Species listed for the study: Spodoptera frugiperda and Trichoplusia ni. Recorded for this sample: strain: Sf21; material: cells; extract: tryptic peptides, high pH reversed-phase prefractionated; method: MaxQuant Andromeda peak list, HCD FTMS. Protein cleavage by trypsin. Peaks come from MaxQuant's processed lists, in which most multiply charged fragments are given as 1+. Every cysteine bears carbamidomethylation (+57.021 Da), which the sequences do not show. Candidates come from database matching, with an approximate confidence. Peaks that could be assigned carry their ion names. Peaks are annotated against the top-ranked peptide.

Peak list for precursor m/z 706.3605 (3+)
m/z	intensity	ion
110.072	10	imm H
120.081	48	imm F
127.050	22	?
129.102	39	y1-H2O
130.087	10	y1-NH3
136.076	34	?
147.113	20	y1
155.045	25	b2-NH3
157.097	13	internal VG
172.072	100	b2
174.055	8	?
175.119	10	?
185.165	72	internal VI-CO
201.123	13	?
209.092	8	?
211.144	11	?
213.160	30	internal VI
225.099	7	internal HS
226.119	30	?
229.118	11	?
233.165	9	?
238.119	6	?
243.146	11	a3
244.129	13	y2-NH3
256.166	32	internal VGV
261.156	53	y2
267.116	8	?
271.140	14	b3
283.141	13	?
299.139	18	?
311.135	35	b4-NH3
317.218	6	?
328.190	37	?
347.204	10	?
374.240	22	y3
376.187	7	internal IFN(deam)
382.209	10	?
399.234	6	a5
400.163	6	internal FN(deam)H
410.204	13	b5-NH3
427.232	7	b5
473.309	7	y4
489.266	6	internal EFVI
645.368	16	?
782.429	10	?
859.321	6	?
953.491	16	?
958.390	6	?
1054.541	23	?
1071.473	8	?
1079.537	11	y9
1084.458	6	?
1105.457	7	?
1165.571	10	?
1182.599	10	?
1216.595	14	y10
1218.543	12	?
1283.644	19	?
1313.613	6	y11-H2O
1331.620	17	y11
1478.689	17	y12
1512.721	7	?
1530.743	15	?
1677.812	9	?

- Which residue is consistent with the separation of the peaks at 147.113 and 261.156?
  The peaks are 114.043 apart, matching asparagine (N) with residue mass 114.043.

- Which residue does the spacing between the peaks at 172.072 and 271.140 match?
  gap=99.068; residue=valine (V); residue mass=99.068

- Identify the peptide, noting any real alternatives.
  {"GNVGVVIFN(deam)HSDQEFVINK": "98%"}

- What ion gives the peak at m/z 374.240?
  The signal at m/z 374.240 is annotated y3: the last 3 residues (INK), charge 1+.

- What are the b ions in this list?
  b2, b3 and b5.

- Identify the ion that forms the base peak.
  m/z 172.072 is b2: the first 2 residues (GN), charge 1+.

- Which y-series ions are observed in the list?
  y1, y2, y3, y4, y9, y10, y11 and y12.